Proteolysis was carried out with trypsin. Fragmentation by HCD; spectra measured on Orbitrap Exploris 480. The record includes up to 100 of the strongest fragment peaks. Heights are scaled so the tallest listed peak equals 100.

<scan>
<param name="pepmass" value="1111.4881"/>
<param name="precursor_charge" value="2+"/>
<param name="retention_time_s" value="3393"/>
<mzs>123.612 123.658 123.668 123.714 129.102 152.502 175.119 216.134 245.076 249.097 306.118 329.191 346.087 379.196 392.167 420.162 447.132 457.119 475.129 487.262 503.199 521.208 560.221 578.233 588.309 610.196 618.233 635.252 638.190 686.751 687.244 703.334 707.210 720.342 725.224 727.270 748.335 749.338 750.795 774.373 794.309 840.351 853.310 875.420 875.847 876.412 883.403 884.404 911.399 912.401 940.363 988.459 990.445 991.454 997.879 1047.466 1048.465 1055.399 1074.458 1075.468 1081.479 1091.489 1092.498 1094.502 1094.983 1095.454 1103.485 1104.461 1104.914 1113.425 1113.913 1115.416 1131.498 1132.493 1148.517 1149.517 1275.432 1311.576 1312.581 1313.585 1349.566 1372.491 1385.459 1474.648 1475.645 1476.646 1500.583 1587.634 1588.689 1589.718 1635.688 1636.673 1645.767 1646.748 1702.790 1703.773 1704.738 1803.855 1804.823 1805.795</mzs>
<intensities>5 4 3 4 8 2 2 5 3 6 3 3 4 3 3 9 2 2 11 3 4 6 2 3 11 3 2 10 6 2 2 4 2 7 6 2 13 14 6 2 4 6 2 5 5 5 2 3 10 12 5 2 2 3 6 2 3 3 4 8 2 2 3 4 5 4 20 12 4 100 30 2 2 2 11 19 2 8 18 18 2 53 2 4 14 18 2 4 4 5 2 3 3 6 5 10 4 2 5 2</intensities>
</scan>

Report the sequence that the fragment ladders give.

The precursor ion at m/z 1111.4881 carries charge 2+, so its neutral mass is 2220.962 Da.

y series, C-terminal end first, starting from the mass of water plus a proton (19.018):
y1 175.119: +156.101 = R
y3 329.191: +154.072 = tentatively G + P, order unknown
y5 487.262: +158.071 = tentatively A + S, or G + T, order unknown
y6 588.309: +101.047 = T
y7 703.334: +115.025 = D
y8 774.373: +71.039 = A
y9 875.420: +101.047 = T
y10 990.445: +115.025 = D
y11 1091.489: +101.044 = T
y12 1148.517: +57.028 = G
y13 1311.576: +163.059 = Y
y14 1474.648: +163.072 = Y
Between the last y ion and the whole peptide (MH+): 747.32 = residues not identified by this step

b series | from N-terminus | start H+ (1.007):
b2 249.097: +248.090 = tentatively M(+15.99) + T, order unknown
b3 306.118: +57.021 = G
b4 420.162: +114.044 = N
b5 521.208: +101.046 = T
b6 578.233: +57.025 = G
b7 635.252: +57.019 = G
b8 748.335: +113.083 = L/I
b9 911.399: +163.064 = Y
b10 1074.458: +163.059 = Y

These steps get as far as [gap 248.090]GNTGGLYYGTDTADT[gap 158.071][gap 154.072]R, leaving the gaps open. Leu and Ile weigh the same, so both are written L.

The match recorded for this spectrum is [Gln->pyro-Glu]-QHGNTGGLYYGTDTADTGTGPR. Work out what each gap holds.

Gap 248.090 -> [Gln->pyro-Glu]-QH (248.091)
Gap 158.071 -> GT (158.069)
Gap 154.072 -> GP (154.074)
Peptide mass: 2220.967 Da (calculated).

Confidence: 0.99
Peaks accounted for: 175.119 -> y(1)+ | 249.097 -> b(2)+ | 306.118 -> b(3)+ | 329.191 -> y(3)+ | 392.167 -> a(4)+ | 420.162 -> b(4)+ | 487.262 -> y(5)+ | 503.199 -> b(5)-H2O+ | 521.208 -> b(5)+ | 560.221 -> b(6)-H2O+ | 578.233 -> b(6)+ | 588.309 -> y(6)+ | 618.233 -> b(7)-NH3+ | 635.252 -> b(7)+ | 703.334 -> y(7)+ | 720.342 -> a(8)+ | 748.335 -> b(8)+ | 774.373 -> y(8)+ | 875.420 -> y(9)+ | 883.403 -> a(9)+ | 911.399 -> b(9)+ | 990.445 -> y(10)+ | 1047.466 -> y(21)-NH3++ | 1074.458 -> b(10)+ | 1091.489 -> y(11)+ | 1148.517 -> y(12)+ | 1311.576 -> y(13)+ | 1474.648 -> y(14)+